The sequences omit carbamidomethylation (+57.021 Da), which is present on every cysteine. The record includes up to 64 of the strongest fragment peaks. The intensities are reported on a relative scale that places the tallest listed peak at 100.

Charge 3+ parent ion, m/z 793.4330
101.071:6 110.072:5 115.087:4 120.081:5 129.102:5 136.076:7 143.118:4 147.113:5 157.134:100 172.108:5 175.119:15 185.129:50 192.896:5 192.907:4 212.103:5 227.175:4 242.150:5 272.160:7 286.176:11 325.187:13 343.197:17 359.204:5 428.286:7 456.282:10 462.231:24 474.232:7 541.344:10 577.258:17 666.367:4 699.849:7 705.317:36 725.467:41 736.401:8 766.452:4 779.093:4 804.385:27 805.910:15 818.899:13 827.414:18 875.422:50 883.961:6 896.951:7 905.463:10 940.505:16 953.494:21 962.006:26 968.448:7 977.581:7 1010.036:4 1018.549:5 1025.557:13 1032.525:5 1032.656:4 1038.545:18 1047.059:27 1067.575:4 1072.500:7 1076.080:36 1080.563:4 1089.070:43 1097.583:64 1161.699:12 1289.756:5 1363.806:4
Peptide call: AITGILRPPLEQGR[+0.9840]AVQDSAER, 55% or AITGILRPPLEQ[+0.9840]GRAVQDSAER, 40%
Fragment annotation for the leading candidate:
a2: 157.13
y20^2: 1097.58
y8: 875.42
b2: 185.13
y20-NH3^2: 1089.07
b7: 725.47
y6: 705.32
y7: 804.39
y19^2: 1047.06
y17^2: 962.01
y4: 462.23
y17-NH3^2: 953.49
y19-NH3^2: 1038.55
y15^2: 827.41
y5: 577.26
b4: 343.20
y1: 175.12
y15-NH3^2: 818.90
b4-H2O: 325.19
b11: 1161.70
b3: 286.18
y16^2: 905.46
b5: 456.28
y10-NH3: 1072.50
y16-NH3^2: 896.95
int ITG: 272.16
a5: 428.29
immonium Q: 101.07
y18^2: 1018.55
b12: 1289.76
y18-NH3^2: 1010.04
b10: 1032.66
int IL: 227.18

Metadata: The material is from Homo sapiens. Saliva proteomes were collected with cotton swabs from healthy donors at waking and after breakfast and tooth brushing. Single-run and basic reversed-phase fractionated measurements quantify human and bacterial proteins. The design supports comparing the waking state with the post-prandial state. Protease for the digest: trypsin. The fragments were produced by HCD.